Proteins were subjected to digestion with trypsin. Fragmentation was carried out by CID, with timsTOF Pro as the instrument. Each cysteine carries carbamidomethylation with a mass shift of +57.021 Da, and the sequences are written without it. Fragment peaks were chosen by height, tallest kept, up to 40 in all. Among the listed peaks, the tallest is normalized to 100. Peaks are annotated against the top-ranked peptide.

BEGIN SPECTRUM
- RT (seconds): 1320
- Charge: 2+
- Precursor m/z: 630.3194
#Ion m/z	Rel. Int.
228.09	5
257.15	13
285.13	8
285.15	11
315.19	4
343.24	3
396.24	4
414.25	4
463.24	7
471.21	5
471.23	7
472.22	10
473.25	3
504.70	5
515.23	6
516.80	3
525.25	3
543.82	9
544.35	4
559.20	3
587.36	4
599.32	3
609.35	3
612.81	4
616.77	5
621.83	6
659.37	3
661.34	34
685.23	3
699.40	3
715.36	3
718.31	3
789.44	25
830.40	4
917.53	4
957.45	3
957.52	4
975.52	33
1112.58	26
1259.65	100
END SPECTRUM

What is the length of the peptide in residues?
Residue count: 10.

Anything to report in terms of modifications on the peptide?
The answer is no.

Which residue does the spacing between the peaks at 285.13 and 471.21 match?
A difference of 186.08 is observed; it matches tryptophan (W), residue mass 186.08.

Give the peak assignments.
* 257.15 = a2
* 285.13 = b2
* 463.24 = y4
* 471.21 = b3
* 515.23 = int PTCGV
* 599.32 = b4
* 661.34 = y6
* 789.44 = y7
* 957.45 = b7
* 957.52 = y8-H2O
* 975.52 = y8
* 1112.58 = y9
* 1259.65 = parent

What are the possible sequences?
FHWKPTCGVK [very high]